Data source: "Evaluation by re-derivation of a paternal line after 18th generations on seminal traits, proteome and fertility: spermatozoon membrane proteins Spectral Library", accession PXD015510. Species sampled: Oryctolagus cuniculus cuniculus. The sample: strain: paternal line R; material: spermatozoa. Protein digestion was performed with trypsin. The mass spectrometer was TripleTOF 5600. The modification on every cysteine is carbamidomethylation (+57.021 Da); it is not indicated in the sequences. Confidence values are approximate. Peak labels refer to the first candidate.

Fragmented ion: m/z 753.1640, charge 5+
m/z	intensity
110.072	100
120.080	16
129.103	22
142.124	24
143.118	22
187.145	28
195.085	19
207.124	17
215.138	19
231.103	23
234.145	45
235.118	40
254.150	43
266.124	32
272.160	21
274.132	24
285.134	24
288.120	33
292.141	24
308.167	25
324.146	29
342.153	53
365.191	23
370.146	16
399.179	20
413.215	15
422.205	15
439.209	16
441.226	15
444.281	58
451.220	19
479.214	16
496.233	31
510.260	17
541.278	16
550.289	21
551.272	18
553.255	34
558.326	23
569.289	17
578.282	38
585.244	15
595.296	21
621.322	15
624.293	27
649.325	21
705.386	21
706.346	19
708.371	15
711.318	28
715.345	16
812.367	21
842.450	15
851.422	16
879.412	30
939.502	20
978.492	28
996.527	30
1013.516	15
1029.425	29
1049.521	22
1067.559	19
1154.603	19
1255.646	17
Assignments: 234.15: y2 +SK; 444.28: y4 +PL; 558.33: y5 +N; 705.39: y6 +F; 842.45: y7 +H; 939.50: y8 +P; 996.53: y9 +G; 1067.56: y10 +A; 1154.60: y11 +S; 1255.65: y12 +T; 879.41: y24^3; 215.14: b2 +IT; 272.16: b3 +G; 129.10: y1-18; 413.22: y7-17^2; 569.29: y11-17^2; 254.15: b3-18; 187.15: a2; 288.12: int(TEG); 292.14: int(GPH); 342.15: int(HGF); 365.19: int(VHQ); 399.18: int(HFN); 439.21: int(GPHF); 441.23: int(GFHV); 479.21: int(HGFH); 496.23: int(PHFN); 110.07: Imm-H; 120.08: Imm-F
Potential peptides:
- ITGLTEGLHGFHVHQFGDNTQGCTSAGPHFNPLSK [highly likely, 90%]
Calculated monoisotopic mass: 3760.7805 Da
Precursor error: +0.8 ppm
Share of listed intensity explained: 51%
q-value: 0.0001
Protein match: Superoxide dismutase [Cu-Zn] (SOD1, G1TKH3)
Position in protein: 35-69
Order not shown by the fragments: I1-T2, L4-F11, H12-C23, P32-L33, S34-K35